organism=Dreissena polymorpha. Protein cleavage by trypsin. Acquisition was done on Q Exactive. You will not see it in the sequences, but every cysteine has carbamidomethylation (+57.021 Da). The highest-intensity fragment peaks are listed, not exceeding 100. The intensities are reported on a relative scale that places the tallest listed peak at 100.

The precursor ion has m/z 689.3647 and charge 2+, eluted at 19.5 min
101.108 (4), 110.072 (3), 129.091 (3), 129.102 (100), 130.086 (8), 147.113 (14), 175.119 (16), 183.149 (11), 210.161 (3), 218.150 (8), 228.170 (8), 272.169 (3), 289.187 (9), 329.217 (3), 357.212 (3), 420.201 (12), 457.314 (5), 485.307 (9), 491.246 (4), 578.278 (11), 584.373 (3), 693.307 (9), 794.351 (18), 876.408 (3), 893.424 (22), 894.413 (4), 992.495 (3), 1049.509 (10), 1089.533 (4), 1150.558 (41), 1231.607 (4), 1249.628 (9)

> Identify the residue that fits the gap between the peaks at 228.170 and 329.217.
Gap of 101.047 observed, consistent with residue mass 101.048 for threonine (T).

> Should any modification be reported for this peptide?
No modification to report.

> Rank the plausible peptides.
1. KVTGVVTDSSDAAK	99%

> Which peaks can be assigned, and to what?
y1-H2O: 129.102
y12: 1150.558
y9: 893.424
y8: 794.351
y1: 147.113
y6: 578.278
y11: 1049.509
y13: 1249.628
y3: 289.187
y7: 693.307
b5: 485.307
y2: 218.150
y1-NH3: 130.086
b2: 228.170
a5: 457.314
b11: 1089.533
y5: 491.246
b13: 1231.607
a1: 101.108
b6: 584.373
y10: 992.495
b2-H2O: 210.161
b3: 329.217
internal-VTGV: 357.212

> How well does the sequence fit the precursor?
Taking 689.3646 as the calculated m/z, the error equals +0.1 ppm.

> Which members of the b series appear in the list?
b2, b3, b5, b6, b11 and b13.

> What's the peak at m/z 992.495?
The ion y10 accounts for m/z 992.495: the last 10 residues (VVTDSSDAAK), charge 1+.